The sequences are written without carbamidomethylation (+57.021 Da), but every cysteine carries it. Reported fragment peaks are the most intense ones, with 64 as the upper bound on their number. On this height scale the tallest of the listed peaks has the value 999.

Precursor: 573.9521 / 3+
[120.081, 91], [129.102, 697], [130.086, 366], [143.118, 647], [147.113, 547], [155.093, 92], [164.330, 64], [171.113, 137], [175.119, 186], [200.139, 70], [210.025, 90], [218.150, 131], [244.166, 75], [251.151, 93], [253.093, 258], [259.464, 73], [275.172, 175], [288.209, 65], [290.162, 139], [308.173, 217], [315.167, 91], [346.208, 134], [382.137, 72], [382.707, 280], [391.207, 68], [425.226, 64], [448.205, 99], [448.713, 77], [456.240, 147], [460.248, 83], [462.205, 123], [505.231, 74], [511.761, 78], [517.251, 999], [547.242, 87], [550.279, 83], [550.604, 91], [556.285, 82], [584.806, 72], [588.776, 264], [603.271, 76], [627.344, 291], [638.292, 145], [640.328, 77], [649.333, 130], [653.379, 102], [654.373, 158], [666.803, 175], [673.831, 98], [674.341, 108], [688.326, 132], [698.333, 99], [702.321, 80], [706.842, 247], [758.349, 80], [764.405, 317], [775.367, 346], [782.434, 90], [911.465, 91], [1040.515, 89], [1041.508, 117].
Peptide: AVHDEKEFHD(-h2o)ALAGAK - fairly confident
Mods: dehydration on D10
Molecular formula: C76H114N22O24
Error: -1.8 ppm
Backbone bonds with an ion: 12 of 15
Source protein: Biotin carboxylase (lpg1829, Q5ZUG9)
Position in protein: 193-208
Residues whose order the peaks leave open: A1-V2, D10-L12
Peak labels:
147.113 → y1
218.150 → y2
275.172 → y3
346.208 → y4
627.344 → y7
764.405 → y8
382.707 → y8++
911.465 → y9
456.240 → y9++
1040.515 → y10
584.806 → y11++
649.333 → y12++
706.842 → y13++
775.367 → y14++
517.251 → y14+++
171.113 → b2
308.173 → b3
129.102 → y1-H2O
130.086 → y1-NH3
200.139 → y2-H2O
511.761 → y10-H2O++
640.328 → y12-H2O++
698.333 → y13-NH3++
290.162 → b3-H2O
143.118 → a2
253.093 → int HD
382.137 → int HDE
120.081 → imm(F)

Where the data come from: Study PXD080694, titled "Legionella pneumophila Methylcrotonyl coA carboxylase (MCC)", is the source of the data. The study covers Legionella pneumophila subsp. pneumophila and Legionella pneumophila subsp. pneumophila str. Philadelphia 1. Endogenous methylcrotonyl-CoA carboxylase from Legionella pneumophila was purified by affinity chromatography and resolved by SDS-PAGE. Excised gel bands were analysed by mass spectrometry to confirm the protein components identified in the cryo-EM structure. Sample conditions: strain: Philadelphia 1 (ATCC 33152); extract: StrepXT affinity purification, SDS-PAGE gel band. enzyme=trypsin. The mass spectrometer used for acquisition was Orbitrap Exploris 240.